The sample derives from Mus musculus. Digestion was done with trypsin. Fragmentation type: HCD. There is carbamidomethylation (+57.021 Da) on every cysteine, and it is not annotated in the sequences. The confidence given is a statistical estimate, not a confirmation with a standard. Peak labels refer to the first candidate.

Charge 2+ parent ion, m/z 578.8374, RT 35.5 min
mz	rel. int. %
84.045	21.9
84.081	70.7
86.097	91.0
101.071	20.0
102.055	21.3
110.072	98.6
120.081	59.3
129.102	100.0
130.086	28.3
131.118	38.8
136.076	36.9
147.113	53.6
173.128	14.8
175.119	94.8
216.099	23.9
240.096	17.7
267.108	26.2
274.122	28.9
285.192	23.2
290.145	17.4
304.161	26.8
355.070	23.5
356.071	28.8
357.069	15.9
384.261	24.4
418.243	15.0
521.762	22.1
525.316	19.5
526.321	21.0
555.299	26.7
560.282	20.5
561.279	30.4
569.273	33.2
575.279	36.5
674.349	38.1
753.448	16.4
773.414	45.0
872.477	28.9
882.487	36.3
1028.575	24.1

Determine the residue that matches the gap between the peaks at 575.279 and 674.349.
The gap comes to 99.070. The residue that fits is valine (V), residue mass 99.068.

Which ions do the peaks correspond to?
Imm-E-H2O = 84.045 | Imm-K-NH3 = 84.081 | Imm-E = 102.055 | y1+ = 175.119 | b3+ = 285.192 | y2+ = 290.145 | b4+ = 384.261 | y5+ = 575.279 | y6+ = 674.349 | y7+ = 773.414 | y8+ = 872.477 | y10+ = 1028.575

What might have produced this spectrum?
KGVVVVGVEDR
Assignment confidence: 99%